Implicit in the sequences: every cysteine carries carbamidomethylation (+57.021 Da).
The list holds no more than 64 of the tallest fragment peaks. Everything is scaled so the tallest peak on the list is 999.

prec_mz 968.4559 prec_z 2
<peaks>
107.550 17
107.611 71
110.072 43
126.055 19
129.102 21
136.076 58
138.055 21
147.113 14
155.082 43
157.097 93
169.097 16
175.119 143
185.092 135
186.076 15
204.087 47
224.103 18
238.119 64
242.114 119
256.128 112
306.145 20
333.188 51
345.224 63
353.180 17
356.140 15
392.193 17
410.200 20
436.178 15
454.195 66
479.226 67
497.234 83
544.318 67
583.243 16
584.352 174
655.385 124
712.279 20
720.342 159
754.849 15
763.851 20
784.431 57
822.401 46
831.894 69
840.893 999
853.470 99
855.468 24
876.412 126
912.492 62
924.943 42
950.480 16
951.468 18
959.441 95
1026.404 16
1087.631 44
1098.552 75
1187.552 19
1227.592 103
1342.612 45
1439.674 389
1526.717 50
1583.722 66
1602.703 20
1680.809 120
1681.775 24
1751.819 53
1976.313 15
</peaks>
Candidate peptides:
1) SPAPGSPDEEGGAEAPAAGIR 99%
Modified residues: none | Theoretical neutral mass: 1934.8970 Da | Mass error: +0.1 ppm | Intensity explained: 80% | Bonds covered: 16 of 20 | Organism: Homo sapiens | Observed mass: 1934.897 Da
Marked peaks: 155.082 = internal-PG; 157.097 = a2; 169.097 = internal-PA; 175.119 = y1; 185.092 = b2; 224.103 = internal-PGS-H2O; 238.119 = b3-H2O; 242.114 = internal-PGS; 256.128 = b3; 345.224 = y3; 353.180 = b4; 392.193 = b5-H2O; 410.200 = b5; 454.195 = internal-PGSPD; 479.226 = b6-H2O; 497.234 = b6; 584.352 = y6; 655.385 = y7; 720.342 = y15²⁺; 754.849 = y16-H2O²⁺; 763.851 = y16²⁺; 784.431 = y8; 831.894 = y18-H2O²⁺; 840.893 = y18²⁺; 855.468 = y9; 876.412 = y19²⁺; 912.492 = y10; 924.943 = y20²⁺; 959.441 = parent-H2O²⁺; 1098.552 = y12; 1227.592 = y13; 1342.612 = y14; 1439.674 = y15; 1526.717 = y16; 1583.722 = y17; 1751.819 = y19

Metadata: The sample under study is from Homo sapiens. The sample: material: tumor tissue; clinical group: adamantinomatous craniopharyngioma. Peptides were produced with trypsin as the protease. For these measurements the instrument was Q Exactive Plus and fragmentation was done by HCD.